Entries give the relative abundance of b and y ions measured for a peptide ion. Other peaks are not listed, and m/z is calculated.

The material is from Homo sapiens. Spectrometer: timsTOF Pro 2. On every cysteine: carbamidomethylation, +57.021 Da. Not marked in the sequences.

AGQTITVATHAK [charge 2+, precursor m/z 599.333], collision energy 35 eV
358.172 702 b4
456.257 834 y4
471.256 570 b5
527.294 487 y5
626.362 958 y6
727.410 999 y7
840.494 454 y8
941.541 677 y9

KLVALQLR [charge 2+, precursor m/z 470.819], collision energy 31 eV
341.255 144 b3
416.262 49 y3
525.376 107 b5
529.346 352 y4
600.383 757 y5
699.451 999 y6
812.535 266 y7

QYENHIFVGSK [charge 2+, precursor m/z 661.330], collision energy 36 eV
537.303 985 y5
650.387 771 y6
672.274 885 b5
787.446 999 y7
901.489 699 y8
1030.532 828 y9

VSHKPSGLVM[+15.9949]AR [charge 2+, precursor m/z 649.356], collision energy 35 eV
324.167 873 b3
452.262 999 b4
749.397 900 y7
806.452 819 b8
846.450 333 y8

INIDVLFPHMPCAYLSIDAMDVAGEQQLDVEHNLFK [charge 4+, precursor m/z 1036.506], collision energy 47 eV
228.134 851 b2
294.181 562 y2
341.218 311 b3
443.743 821 y7^2
456.245 518 b4
521.308 503 y4
525.293 599 b9^2
555.314 821 b5
621.828 999 y10^2
658.367 599 y5
668.398 777 b6
719.354 637 b12^2
750.378 67 y12^2
754.873 829 b13^2
778.889 503 y13^2
787.410 422 y6
814.407 947 y14^2
815.466 592 b7
836.405 599 b14^2
863.942 599 y15^2
886.478 259 y7
921.455 459 y16^2
986.975 762 y17^2
1001.505 385 y8
1022.494 718 y18^2
1049.578 163 b9
1050.518 577 b18^2
1080.007 688 y19^2
1114.589 674 y9
1180.065 733 y21^2
1180.618 525 b10
1236.607 829 y22^2
1242.648 377 y10
1322.634 185 b24^2
1353.658 503 y24^2
1370.706 363 y11
1556.770 644 y13
1627.807 67 y14

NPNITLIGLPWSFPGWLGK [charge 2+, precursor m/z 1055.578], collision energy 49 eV
317.218 705 y3
326.146 764 b3
439.230 999 b4
503.298 543 y4
540.278 338 b5
560.319 595 y5
653.362 845 b6
657.372 859 y6
766.446 595 b7
823.467 507 b8
891.472 735 y8
936.551 463 b9
1033.604 507 b10
1077.552 301 y9
1174.604 345 y10
1219.683 242 b11
1287.688 191 y11
1344.710 345 y12
1457.794 426 y13

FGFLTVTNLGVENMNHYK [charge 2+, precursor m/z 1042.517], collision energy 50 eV
310.176 420 y2
352.166 999 b3
447.235 351 y3
465.250 640 b4
566.297 511 b5
665.366 435 b6
692.318 397 y5
806.361 549 y6
880.456 76 b8
935.404 541 y7
993.540 381 b9
1034.472 381 y8
1050.562 236 b10
1091.494 572 y9
1204.578 290 y10
1318.621 480 y11
1419.669 351 y12
1619.785 427 y14

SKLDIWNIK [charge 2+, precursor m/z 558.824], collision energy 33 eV
374.240 293 y3
444.245 305 b4
557.329 682 b5
560.319 694 y4
673.403 278 y5
743.409 599 b6
788.430 999 y6
857.452 329 b7
901.514 480 y7

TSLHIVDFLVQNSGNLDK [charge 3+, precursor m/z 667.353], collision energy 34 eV
375.224 401 y3
438.215 593 y8^2
439.230 481 b4
489.267 390 y4
546.288 417 y5
552.314 369 b5
633.320 518 y6
651.382 230 b6
747.363 363 y7
766.409 187 b7
813.418 134 b15^2
875.422 630 y8
913.478 930 b8
974.490 465 y9
1026.562 999 b9
1125.630 315 b10

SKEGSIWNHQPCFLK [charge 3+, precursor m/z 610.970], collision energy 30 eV
216.134 417 b2
301.661 45 b6^2
345.177 351 b3
407.265 547 y3
465.237 999 y7^2
522.258 517 y8^2
567.296 437 y4
584.281 668 b10^2
602.314 653 b6
615.298 397 y9^2
664.349 371 y5
671.840 482 y10^2
712.822 296 b12^2
743.867 788 y12^2
786.357 387 b13^2
788.394 115 b7
792.407 221 y6
808.388 768 y13^2
842.899 391 b14^2
902.437 361 b8
929.466 281 y7
1039.496 176 b9
1043.509 211 y8

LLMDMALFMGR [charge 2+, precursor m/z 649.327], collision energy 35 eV
227.175 251 b2
363.181 308 y3
473.243 387 b4
510.249 635 y4
604.283 73 b5
623.333 999 y5
675.320 76 b6
694.370 724 y6
788.404 146 b7
825.411 460 y7
940.438 533 y8
1071.478 688 y9
1184.562 165 y10